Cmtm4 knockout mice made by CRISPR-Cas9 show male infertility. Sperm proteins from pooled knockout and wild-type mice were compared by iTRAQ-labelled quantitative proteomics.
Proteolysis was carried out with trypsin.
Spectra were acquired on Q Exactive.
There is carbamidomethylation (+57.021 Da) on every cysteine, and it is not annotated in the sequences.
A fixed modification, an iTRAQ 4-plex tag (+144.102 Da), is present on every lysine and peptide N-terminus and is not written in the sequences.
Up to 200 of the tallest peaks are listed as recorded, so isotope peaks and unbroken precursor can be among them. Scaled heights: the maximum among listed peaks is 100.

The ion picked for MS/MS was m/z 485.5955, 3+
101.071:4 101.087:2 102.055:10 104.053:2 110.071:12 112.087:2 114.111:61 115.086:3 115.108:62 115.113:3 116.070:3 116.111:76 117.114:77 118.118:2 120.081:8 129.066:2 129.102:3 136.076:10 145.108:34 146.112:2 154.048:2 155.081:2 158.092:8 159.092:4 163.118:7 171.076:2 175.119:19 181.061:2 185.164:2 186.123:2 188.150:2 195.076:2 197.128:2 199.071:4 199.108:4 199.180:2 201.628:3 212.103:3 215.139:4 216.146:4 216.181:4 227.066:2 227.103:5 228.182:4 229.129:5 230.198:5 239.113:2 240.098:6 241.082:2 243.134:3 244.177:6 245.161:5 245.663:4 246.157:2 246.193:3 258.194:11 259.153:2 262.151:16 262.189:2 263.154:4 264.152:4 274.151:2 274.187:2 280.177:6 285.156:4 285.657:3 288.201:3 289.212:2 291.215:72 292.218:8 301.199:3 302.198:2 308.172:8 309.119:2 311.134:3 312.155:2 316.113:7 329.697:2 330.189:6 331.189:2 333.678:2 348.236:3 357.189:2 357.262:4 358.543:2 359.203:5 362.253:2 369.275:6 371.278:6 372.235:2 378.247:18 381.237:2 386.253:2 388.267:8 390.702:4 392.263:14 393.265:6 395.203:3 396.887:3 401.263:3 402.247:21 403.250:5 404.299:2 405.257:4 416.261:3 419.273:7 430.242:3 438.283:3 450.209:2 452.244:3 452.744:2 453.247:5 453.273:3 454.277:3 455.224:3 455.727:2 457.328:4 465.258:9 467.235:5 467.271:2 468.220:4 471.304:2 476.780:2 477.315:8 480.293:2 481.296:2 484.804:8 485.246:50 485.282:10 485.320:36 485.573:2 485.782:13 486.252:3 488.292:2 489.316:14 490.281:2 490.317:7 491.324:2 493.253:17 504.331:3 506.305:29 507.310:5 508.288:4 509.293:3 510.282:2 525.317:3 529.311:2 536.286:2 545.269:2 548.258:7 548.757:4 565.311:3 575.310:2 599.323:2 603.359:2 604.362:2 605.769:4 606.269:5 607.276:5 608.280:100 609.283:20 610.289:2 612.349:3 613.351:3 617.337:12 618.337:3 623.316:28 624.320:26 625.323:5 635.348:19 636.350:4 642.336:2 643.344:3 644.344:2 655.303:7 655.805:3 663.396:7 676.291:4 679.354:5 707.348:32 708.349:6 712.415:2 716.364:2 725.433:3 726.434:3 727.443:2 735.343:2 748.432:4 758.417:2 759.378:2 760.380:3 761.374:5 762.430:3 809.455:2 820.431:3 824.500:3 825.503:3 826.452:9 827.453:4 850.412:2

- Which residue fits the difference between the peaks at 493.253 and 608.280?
  The residue mass of aspartate (D) is 115.027, which matches the gap of 115.027.

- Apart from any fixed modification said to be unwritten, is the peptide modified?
  No.

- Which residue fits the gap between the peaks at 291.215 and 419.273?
  Delta = 128.058; match: glutamine (Q) (residue mass 128.059).

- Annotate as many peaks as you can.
  291.215: y1
419.273: y2
506.305: y3
635.348: y4
748.432: y5
216.146: b1
330.189: b2
493.253: b3
608.280: b4
707.348: b5
820.431: b6
274.187: y1-NH3
401.263: y2-H2O
402.247: y2-NH3
201.628: y2-NH3²⁺
488.292: y3-H2O
617.337: y4-H2O
188.150: a1
302.198: a2
465.258: a3
679.354: a5
215.139: int. LE-CO
243.134: int. LE
101.071: immonium Q
102.055: immonium E
136.076: immonium Y
145.108: whole tag
114.111: tag reporter
115.108: tag reporter
115.113: tag reporter
116.111: tag reporter
117.114: tag reporter
118.118: tag reporter M+1
146.112: whole tag M+1
292.218: y1 M+1
331.189: b2 M+1
403.250: y2-NH3 M+1
507.310: y3 M+1
609.283: b4 M+1
610.289: b4 M+2
618.337: y4-H2O M+1
636.350: y4 M+1
708.349: b5 M+1

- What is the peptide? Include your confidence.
  ANYDVLESQK (99%)

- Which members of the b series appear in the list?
  b1, b2, b3, b4, b5 and b6.

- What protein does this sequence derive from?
  26S proteasome non-ATPase regulatory subunit 9 (Psmd9, Q9CR00), residues 39 to 48.

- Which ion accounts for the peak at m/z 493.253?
  At m/z 493.253 the ion is b3, which denotes the first 3 residues (ANY), charge 1+.